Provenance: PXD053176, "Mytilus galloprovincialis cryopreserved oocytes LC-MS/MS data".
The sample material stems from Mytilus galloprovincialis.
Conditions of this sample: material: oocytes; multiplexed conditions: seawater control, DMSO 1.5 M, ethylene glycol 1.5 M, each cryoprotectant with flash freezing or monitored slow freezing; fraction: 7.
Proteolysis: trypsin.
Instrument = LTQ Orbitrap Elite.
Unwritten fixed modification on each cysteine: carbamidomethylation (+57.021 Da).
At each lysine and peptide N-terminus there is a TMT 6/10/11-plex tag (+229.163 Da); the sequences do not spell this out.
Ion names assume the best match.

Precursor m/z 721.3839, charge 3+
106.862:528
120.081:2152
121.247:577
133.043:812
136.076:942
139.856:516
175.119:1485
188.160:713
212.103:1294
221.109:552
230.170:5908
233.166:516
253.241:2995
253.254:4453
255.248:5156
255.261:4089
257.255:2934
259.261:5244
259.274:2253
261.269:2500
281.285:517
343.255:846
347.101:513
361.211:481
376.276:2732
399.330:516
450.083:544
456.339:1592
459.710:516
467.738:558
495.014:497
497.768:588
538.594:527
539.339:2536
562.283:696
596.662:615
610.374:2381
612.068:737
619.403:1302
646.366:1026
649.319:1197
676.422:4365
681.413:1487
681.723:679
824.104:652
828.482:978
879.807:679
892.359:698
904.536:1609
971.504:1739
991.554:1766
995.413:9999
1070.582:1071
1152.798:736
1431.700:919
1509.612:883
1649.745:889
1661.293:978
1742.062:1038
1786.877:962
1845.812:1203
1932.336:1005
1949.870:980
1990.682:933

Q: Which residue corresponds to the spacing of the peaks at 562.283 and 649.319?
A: gap=87.036; residue=serine (S); residue mass=87.032

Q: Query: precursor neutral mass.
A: M = (m/z − 1.00728) × 3 = 2161.130 Da.

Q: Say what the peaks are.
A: b7 at 995.41, intact tag at 230.17, y1 at 376.28, y2 at 539.34, y3 at 610.37, imm(F) at 120.08, y4 at 681.41, b4 at 649.32, y5 at 828.48, b14 at 1786.88, imm(Y) at 136.08, imm(C(cam)) at 133.04, b3 at 562.28, internal CAD at 347.10, b1 at 361.21

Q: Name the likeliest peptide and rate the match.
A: MNSSCADILLFAAYK (prob. 0.99)